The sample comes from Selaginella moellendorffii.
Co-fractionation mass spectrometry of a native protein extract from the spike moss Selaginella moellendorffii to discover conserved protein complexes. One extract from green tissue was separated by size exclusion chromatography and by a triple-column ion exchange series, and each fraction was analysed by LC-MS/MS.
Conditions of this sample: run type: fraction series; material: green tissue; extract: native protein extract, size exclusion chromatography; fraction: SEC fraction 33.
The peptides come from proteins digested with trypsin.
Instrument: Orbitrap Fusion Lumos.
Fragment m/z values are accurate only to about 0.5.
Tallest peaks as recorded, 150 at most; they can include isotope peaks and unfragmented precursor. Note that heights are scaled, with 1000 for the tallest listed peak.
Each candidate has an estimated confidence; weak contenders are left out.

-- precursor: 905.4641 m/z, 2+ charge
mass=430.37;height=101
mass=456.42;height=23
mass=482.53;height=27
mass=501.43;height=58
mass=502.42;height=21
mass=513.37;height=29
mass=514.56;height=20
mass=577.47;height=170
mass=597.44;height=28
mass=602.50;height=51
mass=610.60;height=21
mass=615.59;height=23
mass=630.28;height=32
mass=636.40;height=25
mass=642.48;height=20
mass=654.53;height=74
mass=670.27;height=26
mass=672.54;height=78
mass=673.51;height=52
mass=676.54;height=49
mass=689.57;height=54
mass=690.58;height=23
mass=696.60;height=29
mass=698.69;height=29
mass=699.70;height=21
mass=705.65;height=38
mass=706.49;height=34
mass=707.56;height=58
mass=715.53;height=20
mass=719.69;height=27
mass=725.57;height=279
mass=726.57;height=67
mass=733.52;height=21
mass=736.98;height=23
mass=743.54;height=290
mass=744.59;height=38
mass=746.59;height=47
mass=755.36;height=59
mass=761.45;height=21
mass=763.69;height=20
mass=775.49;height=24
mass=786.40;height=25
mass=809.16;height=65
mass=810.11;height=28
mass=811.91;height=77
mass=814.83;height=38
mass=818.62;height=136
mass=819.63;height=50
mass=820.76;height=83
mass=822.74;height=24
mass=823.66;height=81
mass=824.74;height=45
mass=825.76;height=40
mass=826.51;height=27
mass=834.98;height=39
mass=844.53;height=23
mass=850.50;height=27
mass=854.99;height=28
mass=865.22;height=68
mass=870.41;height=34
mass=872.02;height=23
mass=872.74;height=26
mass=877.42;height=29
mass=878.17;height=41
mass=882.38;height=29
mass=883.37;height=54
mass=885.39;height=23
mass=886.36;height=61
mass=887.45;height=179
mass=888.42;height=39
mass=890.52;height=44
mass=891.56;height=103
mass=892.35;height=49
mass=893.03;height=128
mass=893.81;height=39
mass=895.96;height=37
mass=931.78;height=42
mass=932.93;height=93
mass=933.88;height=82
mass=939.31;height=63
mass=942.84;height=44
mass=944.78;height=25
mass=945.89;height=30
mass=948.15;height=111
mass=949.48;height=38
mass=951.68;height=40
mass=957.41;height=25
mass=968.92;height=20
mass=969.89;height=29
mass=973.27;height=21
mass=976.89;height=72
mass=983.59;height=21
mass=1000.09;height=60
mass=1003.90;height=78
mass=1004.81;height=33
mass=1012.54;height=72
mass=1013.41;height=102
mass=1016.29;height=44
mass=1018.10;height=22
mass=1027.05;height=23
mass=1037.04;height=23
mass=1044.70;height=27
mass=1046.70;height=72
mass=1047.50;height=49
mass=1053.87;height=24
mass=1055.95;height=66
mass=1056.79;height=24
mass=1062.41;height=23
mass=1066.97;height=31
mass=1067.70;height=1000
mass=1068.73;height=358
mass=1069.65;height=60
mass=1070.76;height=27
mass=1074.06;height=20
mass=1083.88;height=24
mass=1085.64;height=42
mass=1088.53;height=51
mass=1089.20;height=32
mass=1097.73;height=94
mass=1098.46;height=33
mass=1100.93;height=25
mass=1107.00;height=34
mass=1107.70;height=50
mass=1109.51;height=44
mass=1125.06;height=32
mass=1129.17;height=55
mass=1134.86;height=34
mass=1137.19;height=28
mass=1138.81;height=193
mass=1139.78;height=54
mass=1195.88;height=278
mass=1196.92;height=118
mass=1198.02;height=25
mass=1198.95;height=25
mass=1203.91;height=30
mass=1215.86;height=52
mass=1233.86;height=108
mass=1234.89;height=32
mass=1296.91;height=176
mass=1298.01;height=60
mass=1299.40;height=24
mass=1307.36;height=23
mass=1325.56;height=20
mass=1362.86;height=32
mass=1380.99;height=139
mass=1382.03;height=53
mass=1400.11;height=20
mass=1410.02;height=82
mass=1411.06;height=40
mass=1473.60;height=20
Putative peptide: DSVVLTGAPFFVM(+15.99)PTGR, probability 0.99
Mods: oxidation on M13 | Formula: C82H128N20O24S | Calculated mass: 1808.9131 Da | Share of listed intensity explained: 45% | Bond coverage: 9 of 16 | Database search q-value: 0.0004 | Observed mass: 1808.914 Da
Annotated peaks:
430.37  y4
577.47  y5
676.54  y6
823.66  y7
1067.70  y9
1138.81  y10
1195.88  y11
1296.91  y12
1410.02  y13
615.59  b6
672.54  b7
743.54  b8
1134.86  b11
1233.86  b12
1380.99  b13
654.53  b7-H2O
725.57  b8-H2O
1215.86  b12-H2O
1362.86  b13-H2O
715.53  a8
726.57  b8-H2O iso1
744.59  b8 iso1
824.74  y7 iso1
1068.73  y9 iso1
1139.78  y10 iso1
1196.92  y11 iso1
1234.89  b12 iso1
1298.01  y12 iso1
1382.03  b13 iso1
1411.06  y13 iso1